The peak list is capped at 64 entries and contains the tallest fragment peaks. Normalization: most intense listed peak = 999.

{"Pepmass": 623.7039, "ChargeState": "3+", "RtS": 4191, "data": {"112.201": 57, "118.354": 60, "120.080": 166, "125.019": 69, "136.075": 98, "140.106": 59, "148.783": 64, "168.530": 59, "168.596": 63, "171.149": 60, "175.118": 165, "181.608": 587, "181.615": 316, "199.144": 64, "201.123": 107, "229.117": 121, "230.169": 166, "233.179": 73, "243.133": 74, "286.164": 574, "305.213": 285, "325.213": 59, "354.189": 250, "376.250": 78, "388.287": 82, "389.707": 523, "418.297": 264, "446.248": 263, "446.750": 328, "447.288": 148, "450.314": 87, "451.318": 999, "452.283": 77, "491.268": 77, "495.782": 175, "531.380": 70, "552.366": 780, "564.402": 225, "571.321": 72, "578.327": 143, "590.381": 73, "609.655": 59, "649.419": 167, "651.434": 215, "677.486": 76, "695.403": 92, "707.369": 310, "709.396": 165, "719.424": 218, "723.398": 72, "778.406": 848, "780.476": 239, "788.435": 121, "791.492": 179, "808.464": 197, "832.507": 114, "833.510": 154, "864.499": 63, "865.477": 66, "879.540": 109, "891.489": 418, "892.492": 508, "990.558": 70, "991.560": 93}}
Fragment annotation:
intact tag	305.213
b1	376.250
b2	447.288
y1	451.318
y2	552.366
b3	578.327
y3	651.434
b4	707.369
b5	778.406
y4	780.476
y5	879.540
b6	891.489
b7	990.558
Top candidate: (+304.21)-AAMEALVVEVTK(+304.21) (prob. 99%)
Modified residues: a TMTpro tag on the N-terminus and a TMTpro tag on K12 | Formula: C71[13C]14H147N15[15N]4O24S | Matched intensity: 37% | Backbone bonds with an ion: 11 of 11 | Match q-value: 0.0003 | Residues whose order the peaks leave open: none
Looks chimeric with: (+304.21)-WAFVLASAAPTK(+304.21) (3+, m/z 624.04): y3 649.419, b3 709.396, y5 791.492, b4 808.464

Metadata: Sample organism: Homo sapiens. Conditions of this sample: material: Merkel cell carcinoma cells. The protease used was trypsin. The fragmentation method was HCD, and the measurements were made on Orbitrap Eclipse.